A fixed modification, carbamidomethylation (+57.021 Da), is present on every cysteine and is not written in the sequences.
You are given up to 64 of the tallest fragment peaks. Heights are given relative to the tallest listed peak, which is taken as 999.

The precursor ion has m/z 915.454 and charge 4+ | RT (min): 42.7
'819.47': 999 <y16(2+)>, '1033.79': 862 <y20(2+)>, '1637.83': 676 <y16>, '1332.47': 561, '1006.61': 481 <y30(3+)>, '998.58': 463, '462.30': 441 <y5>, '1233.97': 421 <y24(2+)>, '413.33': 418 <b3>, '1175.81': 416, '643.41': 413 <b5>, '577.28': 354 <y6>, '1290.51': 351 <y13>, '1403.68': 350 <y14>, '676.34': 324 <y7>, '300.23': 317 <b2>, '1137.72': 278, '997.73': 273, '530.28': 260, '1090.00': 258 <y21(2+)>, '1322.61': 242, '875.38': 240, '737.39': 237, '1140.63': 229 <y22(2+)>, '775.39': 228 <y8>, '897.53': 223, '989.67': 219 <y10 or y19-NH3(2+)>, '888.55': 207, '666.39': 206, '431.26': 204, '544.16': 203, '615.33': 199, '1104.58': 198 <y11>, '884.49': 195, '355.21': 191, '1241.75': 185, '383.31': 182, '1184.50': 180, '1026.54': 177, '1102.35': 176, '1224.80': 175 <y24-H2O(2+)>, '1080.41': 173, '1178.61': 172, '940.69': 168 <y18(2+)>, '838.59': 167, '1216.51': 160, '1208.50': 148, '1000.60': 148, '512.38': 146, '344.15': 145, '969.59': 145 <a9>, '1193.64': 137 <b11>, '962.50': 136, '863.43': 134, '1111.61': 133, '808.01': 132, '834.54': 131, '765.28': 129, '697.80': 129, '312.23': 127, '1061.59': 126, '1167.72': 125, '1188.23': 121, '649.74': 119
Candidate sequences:
1) IWLMVPAGEPVDATLADLEPHLDADDVVVDGGNSK	99%
Modified residues: none
Calculated monoisotopic mass: 3657.7872 Da
Cleavages seen: 16 of 34
Precursor neutral mass: 3657.787 Da

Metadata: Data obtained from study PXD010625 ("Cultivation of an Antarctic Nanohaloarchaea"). Sample details: run type: fraction series; organism: Candidatus Nanohaloarchaeum antarcticus with Halorubrum lacusprofundi (enrichment co-culture); material: cells (whole cell protein extract); extract: SDS-PAGE gel slice, in-gel trypsin digest; fraction: gel slice below 52 kDa. Protease: trypsin. The measurements were made on Orbitrap Fusion Lumos. Fragment masses are of low resolution, good to about 0.5 m/z.